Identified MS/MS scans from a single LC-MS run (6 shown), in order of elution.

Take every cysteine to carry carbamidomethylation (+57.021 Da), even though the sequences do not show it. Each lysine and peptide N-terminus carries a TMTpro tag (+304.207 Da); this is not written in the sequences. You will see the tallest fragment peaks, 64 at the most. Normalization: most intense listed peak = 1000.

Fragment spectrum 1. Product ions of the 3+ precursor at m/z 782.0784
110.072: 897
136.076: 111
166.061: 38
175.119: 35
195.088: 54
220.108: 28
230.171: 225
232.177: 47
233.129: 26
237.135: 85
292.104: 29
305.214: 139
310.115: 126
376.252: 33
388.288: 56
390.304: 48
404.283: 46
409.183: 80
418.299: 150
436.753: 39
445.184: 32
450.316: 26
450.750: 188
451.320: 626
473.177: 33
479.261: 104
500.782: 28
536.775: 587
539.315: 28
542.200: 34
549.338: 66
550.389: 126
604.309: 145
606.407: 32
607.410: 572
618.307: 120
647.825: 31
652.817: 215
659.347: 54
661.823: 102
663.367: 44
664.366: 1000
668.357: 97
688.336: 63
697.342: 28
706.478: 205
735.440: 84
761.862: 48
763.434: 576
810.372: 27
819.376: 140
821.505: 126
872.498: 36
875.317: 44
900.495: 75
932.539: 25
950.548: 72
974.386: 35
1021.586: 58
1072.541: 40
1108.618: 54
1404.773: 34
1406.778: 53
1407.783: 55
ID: LMDVHGDYSAEDVGVK picked at isotope +1
Probability: 99%
Not ruled out: -
Mods: only the fixed ones; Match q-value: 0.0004
Explained peaks:
110.072: 897 = imm(H)
136.076: 111 = imm(Y)
166.061: 38 = ?
175.119: 35 = ?
195.088: 54 = internal HG
220.108: 28 = ?
230.171: 225 = ?
232.177: 47 = ?
233.129: 26 = ?
237.135: 85 = internal VH
292.104: 29 = ?
305.214: 139 = intact tag
310.115: 126 = internal HGD
376.252: 33 = ?
388.288: 56 = ?
390.304: 48 = a1
404.283: 46 = ?
409.183: 80 = internal DVHG
418.299: 150 = b1
436.753: 39 = ?
445.184: 32 = ?
450.316: 26 = ?
450.750: 188 = b5 2+
451.320: 626 = y1
473.177: 33 = internal HGDY
479.261: 104 = b6 2+
500.782: 28 = ?
536.775: 587 = b7 2+
539.315: 28 = ?
542.200: 34 = ?
549.338: 66 = b2
550.389: 126 = y2
604.309: 145 = ?
606.407: 32 = ?
607.410: 572 = y3
618.307: 120 = b8 2+
647.825: 31 = ?
652.817: 215 = b9-H2O 2+
659.347: 54 = ?
661.823: 102 = b9 2+
663.367: 44 = ?
664.366: 1000 = b3
668.357: 97 = ?
688.336: 63 = b10-H2O 2+
697.342: 28 = b10 2+
706.478: 205 = y4
735.440: 84 = a4
761.862: 48 = b11 2+
763.434: 576 = b4
810.372: 27 = b12-H2O 2+
819.376: 140 = b12 2+
821.505: 126 = y5
872.498: 36 = a5
875.317: 44 = ?
900.495: 75 = b5
932.539: 25 = y6-H2O
950.548: 72 = y6
974.386: 35 = ?
1021.586: 58 = y7
1072.541: 40 = b7
1108.618: 54 = y8
1404.773: 34 = ?
1406.778: 53 = ?
1407.783: 55 = ?

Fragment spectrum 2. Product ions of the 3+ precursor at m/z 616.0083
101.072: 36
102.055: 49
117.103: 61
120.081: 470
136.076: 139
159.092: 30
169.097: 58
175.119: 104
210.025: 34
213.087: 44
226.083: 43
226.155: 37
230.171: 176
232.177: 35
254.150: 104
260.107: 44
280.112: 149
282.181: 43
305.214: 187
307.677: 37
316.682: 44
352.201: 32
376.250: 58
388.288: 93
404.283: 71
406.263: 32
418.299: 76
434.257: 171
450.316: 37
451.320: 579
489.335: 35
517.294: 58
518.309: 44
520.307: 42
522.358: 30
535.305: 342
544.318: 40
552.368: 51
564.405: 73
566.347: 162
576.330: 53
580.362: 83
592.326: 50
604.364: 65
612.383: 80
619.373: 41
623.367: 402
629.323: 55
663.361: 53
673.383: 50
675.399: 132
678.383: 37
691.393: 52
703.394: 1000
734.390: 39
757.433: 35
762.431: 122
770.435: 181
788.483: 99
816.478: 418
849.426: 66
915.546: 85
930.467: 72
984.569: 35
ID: ETPAIVCFGDK picked at isotope +1
Probability: 99%
Not ruled out: -
Mods: only the fixed ones; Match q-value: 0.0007
Explained peaks:
101.072: 36 = ?
102.055: 49 = imm(E)
117.103: 61 = ?
120.081: 470 = imm(F)
136.076: 139 = ?
159.092: 30 = ?
169.097: 58 = internal PA
175.119: 104 = ?
210.025: 34 = ?
213.087: 44 = ?
226.083: 43 = ?
226.155: 37 = ?
230.171: 176 = ?
232.177: 35 = ?
254.150: 104 = ?
260.107: 44 = internal VC
280.112: 149 = ?
282.181: 43 = internal PAI
305.214: 187 = intact tag
307.677: 37 = ?
316.682: 44 = ?
352.201: 32 = ?
376.250: 58 = ?
388.288: 93 = ?
404.283: 71 = ?
406.263: 32 = a1
418.299: 76 = ?
434.257: 171 = b1
450.316: 37 = ?
451.320: 579 = y1
489.335: 35 = ?
517.294: 58 = b2-H2O
518.309: 44 = ?
520.307: 42 = ?
522.358: 30 = ?
535.305: 342 = b2
544.318: 40 = ?
552.368: 51 = ?
564.405: 73 = ?
566.347: 162 = y2
576.330: 53 = ?
580.362: 83 = ?
592.326: 50 = ?
604.364: 65 = a3
612.383: 80 = ?
619.373: 41 = ?
623.367: 402 = y3
629.323: 55 = ?
663.361: 53 = ?
673.383: 50 = ?
675.399: 132 = a4
678.383: 37 = ?
691.393: 52 = ?
703.394: 1000 = b4
734.390: 39 = ?
757.433: 35 = ?
762.431: 122 = ?
770.435: 181 = y4
788.483: 99 = a5
816.478: 418 = b5
849.426: 66 = ?
915.546: 85 = b6
930.467: 72 = y5
984.569: 35 = ?

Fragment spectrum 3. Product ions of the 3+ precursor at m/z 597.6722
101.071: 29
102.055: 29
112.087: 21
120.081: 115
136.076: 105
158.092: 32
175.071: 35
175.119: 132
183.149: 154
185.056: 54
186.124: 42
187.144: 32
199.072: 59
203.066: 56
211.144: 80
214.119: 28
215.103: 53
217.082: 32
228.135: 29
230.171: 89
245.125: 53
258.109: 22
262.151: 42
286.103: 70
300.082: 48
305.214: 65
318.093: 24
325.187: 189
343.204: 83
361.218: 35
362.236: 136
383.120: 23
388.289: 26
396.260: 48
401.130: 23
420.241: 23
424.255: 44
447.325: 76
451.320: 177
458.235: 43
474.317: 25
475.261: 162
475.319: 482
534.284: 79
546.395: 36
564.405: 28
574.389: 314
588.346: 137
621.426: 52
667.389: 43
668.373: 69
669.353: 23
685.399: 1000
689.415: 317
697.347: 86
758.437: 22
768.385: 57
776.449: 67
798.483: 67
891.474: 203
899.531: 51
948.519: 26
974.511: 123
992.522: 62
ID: GLVDSDTLPLNVSR picked at isotope +1
Probability: 99%
Not ruled out: -
Mods: only the fixed ones; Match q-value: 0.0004
Explained peaks:
101.071: 29 = ?
102.055: 29 = ?
112.087: 21 = imm(R-NH3)
120.081: 115 = ?
136.076: 105 = ?
158.092: 32 = y1-NH3
175.071: 35 = internal DS-CO
175.119: 132 = y1
183.149: 154 = internal LP-CO
185.056: 54 = internal DS-H2O
186.124: 42 = internal NV-CO
187.144: 32 = ?
199.072: 59 = internal DT-H2O
203.066: 56 = internal DS
211.144: 80 = internal LP
214.119: 28 = internal NV
215.103: 53 = internal VD
217.082: 32 = internal DT
228.135: 29 = internal LN
230.171: 89 = ?
245.125: 53 = y2-NH3
258.109: 22 = ?
262.151: 42 = y2
286.103: 70 = ?
300.082: 48 = internal DSD-H2O
305.214: 65 = intact tag
318.093: 24 = internal DSD
325.187: 189 = internal PLN
343.204: 83 = y6 2+
361.218: 35 = y3
362.236: 136 = b1
383.120: 23 = ?
388.289: 26 = ?
396.260: 48 = ?
401.130: 23 = ?
420.241: 23 = ?
424.255: 44 = internal PLNV
447.325: 76 = a2
451.320: 177 = ?
458.235: 43 = y4-NH3
474.317: 25 = ?
475.261: 162 = y4
475.319: 482 = b2
534.284: 79 = ?
546.395: 36 = a3
564.405: 28 = ?
574.389: 314 = b3
588.346: 137 = y5
621.426: 52 = ?
667.389: 43 = y6-H2O
668.373: 69 = y6-NH3
669.353: 23 = ?
685.399: 1000 = y6
689.415: 317 = b4
697.347: 86 = ?
758.437: 22 = b5-H2O
768.385: 57 = ?
776.449: 67 = b5
798.483: 67 = y7
891.474: 203 = b6
899.531: 51 = y8
948.519: 26 = ?
974.511: 123 = b7-H2O
992.522: 62 = b7

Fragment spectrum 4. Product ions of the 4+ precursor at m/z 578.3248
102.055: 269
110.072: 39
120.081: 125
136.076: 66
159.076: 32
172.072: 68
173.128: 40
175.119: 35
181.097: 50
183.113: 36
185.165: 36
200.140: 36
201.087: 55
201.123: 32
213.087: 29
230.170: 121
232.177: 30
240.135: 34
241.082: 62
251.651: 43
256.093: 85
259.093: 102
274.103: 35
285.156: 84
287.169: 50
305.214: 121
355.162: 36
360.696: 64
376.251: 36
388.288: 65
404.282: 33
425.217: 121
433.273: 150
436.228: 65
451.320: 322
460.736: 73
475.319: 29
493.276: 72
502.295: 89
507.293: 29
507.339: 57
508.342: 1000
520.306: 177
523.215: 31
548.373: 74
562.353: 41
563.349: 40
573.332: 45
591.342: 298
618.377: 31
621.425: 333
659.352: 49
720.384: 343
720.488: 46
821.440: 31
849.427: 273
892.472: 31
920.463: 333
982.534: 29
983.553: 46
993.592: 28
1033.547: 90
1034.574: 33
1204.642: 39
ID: QSAEEAIGNLN[+0.9840]GTVIGK
Probability: 90%
Not ruled out: -
Mods: deamidation on N11
Explained peaks:
102.055: 269 = imm(E)
110.072: 39 = ?
120.081: 125 = ?
136.076: 66 = ?
159.076: 32 = internal SA
172.072: 68 = internal GN
173.128: 40 = internal TV-CO
175.119: 35 = ?
181.097: 50 = ?
183.113: 36 = internal TV-H2O
185.165: 36 = ?
200.140: 36 = ?
201.087: 55 = internal AE
201.123: 32 = internal TV
213.087: 29 = ?
230.170: 121 = ?
232.177: 30 = ?
240.135: 34 = ?
241.082: 62 = internal EE-H2O
251.651: 43 = ?
256.093: 85 = internal N[+0.9840]GT-H2O
259.093: 102 = internal EE
274.103: 35 = internal N[+0.9840]GT
285.156: 84 = internal IGN
287.169: 50 = ?
305.214: 121 = intact tag
355.162: 36 = ?
360.696: 64 = ?
376.251: 36 = ?
388.288: 65 = ?
404.282: 33 = ?
425.217: 121 = ?
433.273: 150 = b1
436.228: 65 = ?
451.320: 322 = y1
460.736: 73 = ?
475.319: 29 = ?
493.276: 72 = ?
502.295: 89 = b2-H2O
507.293: 29 = ?
507.339: 57 = ?
508.342: 1000 = y2
520.306: 177 = b2
523.215: 31 = ?
548.373: 74 = ?
562.353: 41 = ?
563.349: 40 = a3
573.332: 45 = b3-H2O
591.342: 298 = b3
618.377: 31 = ?
621.425: 333 = y3
659.352: 49 = ?
720.384: 343 = b4
720.488: 46 = y4
821.440: 31 = ?
849.427: 273 = b5
892.472: 31 = a6
920.463: 333 = b6
982.534: 29 = ?
983.553: 46 = ?
993.592: 28 = y7
1033.547: 90 = b7
1034.574: 33 = ?
1204.642: 39 = ?

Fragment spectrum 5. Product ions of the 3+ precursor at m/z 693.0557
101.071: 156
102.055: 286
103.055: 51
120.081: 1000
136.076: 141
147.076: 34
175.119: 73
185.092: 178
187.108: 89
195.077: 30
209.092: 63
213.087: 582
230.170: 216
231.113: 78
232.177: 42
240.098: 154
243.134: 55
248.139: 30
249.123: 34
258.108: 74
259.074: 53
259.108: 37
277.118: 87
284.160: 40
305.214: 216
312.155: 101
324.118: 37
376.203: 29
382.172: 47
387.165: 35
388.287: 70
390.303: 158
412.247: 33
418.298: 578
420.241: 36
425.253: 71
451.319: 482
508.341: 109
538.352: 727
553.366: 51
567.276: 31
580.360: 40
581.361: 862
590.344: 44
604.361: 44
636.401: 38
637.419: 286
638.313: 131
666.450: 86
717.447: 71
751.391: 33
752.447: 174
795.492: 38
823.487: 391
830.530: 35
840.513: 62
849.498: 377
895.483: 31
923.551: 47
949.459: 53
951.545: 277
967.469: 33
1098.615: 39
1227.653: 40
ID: IYIEQFEPDVSK picked at isotope +1
Probability: 99%
Not ruled out: -
Mods: only the fixed ones; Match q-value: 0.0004
Explained peaks:
101.071: 156 = imm(Q)
102.055: 286 = imm(E)
103.055: 51 = ?
120.081: 1000 = imm(F)
136.076: 141 = imm(Y)
147.076: 34 = ?
175.119: 73 = ?
185.092: 178 = internal PD-CO
187.108: 89 = internal VS
195.077: 30 = ?
209.092: 63 = ?
213.087: 582 = internal PD
230.170: 216 = ?
231.113: 78 = ?
232.177: 42 = ?
240.098: 154 = internal EQ-H2O
243.134: 55 = internal IE
248.139: 30 = ?
249.123: 34 = internal FE-CO
258.108: 74 = internal EQ
259.074: 53 = ?
259.108: 37 = internal FE-H2O
277.118: 87 = internal FE
284.160: 40 = ?
305.214: 216 = intact tag
312.155: 101 = internal PDV
324.118: 37 = ?
376.203: 29 = ?
382.172: 47 = ?
387.165: 35 = ?
388.287: 70 = ?
390.303: 158 = a1
412.247: 33 = ?
418.298: 578 = b1
420.241: 36 = ?
425.253: 71 = y5 2+
451.319: 482 = y1
508.341: 109 = ?
538.352: 727 = y2
553.366: 51 = a2
567.276: 31 = ?
580.360: 40 = ?
581.361: 862 = b2
590.344: 44 = ?
604.361: 44 = ?
636.401: 38 = ?
637.419: 286 = y3
638.313: 131 = ?
666.450: 86 = a3
717.447: 71 = ?
751.391: 33 = ?
752.447: 174 = y4
795.492: 38 = a4
823.487: 391 = b4
830.530: 35 = ?
840.513: 62 = ?
849.498: 377 = y5
895.483: 31 = ?
923.551: 47 = a5
949.459: 53 = ?
951.545: 277 = b5
967.469: 33 = ?
1098.615: 39 = b6
1227.653: 40 = b7

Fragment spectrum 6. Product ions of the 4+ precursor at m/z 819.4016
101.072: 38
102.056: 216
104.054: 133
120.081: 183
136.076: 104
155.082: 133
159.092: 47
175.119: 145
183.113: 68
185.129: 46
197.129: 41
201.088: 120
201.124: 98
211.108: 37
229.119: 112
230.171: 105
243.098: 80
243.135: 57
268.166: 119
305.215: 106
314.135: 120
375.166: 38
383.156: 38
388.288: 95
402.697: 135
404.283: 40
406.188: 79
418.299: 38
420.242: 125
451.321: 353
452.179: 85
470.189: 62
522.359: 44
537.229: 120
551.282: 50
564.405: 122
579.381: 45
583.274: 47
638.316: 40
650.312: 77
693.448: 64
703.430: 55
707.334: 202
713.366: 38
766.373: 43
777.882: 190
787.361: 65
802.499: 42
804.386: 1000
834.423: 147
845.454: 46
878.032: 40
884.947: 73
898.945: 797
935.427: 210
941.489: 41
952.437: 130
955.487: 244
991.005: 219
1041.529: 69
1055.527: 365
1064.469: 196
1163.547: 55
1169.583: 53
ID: DMSQADFGRLELELAEVEMPGLMACR picked at isotope +2
Probability: 99%
Not ruled out: -
Mods: only the fixed ones; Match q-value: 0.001
Explained peaks:
101.072: 38 = imm(Q)
102.056: 216 = imm(E)
104.054: 133 = imm(M)
120.081: 183 = imm(F)
136.076: 104 = ?
155.082: 133 = internal PG
159.092: 47 = ?
175.119: 145 = y1
183.113: 68 = ?
185.129: 46 = internal LA
197.129: 41 = ?
201.088: 120 = internal AE
201.124: 98 = internal EV-CO
211.108: 37 = internal EV-H2O
229.119: 112 = internal EV
230.171: 105 = ?
243.098: 80 = ?
243.135: 57 = internal LE
268.166: 119 = internal PGL
305.215: 106 = intact tag
314.135: 120 = ?
375.166: 38 = ?
383.156: 38 = ?
388.288: 95 = ?
402.697: 135 = y7 2+
404.283: 40 = ?
406.188: 79 = y3
418.299: 38 = ?
420.242: 125 = b1
451.321: 353 = ?
452.179: 85 = ?
470.189: 62 = ?
522.359: 44 = ?
537.229: 120 = y4
551.282: 50 = b2
564.405: 122 = ?
579.381: 45 = ?
583.274: 47 = ?
638.316: 40 = b3
650.312: 77 = y5
693.448: 64 = ?
703.430: 55 = ?
707.334: 202 = y6
713.366: 38 = b10 2+
766.373: 43 = b4
777.882: 190 = b11 2+
787.361: 65 = y7-NH3
802.499: 42 = ?
804.386: 1000 = y7
834.423: 147 = b12 2+
845.454: 46 = ?
878.032: 40 = ?
884.947: 73 = ?
898.945: 797 = b13 2+
935.427: 210 = y8
941.489: 41 = ?
952.437: 130 = b6
955.487: 244 = b14 2+
991.005: 219 = b15 2+
1041.529: 69 = ?
1055.527: 365 = b16 2+
1064.469: 196 = y9
1163.547: 55 = y10
1169.583: 53 = b18 2+

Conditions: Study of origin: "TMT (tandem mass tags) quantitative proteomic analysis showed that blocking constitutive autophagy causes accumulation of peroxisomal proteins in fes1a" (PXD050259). Material from Arabidopsis thaliana was analysed. The study asks how autophagy contributes to acquired thermotolerance in Arabidopsis lacking the HSP70 co-chaperone FES1a. atg7 and atg7 fes1a seedlings were heat-acclimated, exposed to lethal heat stress and allowed to recover for 24 h, with unstressed seedlings as controls, in three biological replicates. Proteomes were compared by TMT quantitative proteomics. Sample conditions: material: seedlings; medium: MS solid medium. Proteins were digested with trypsin. Tandem mass spectra were obtained on Q Exactive HF by means of HCD fragmentation.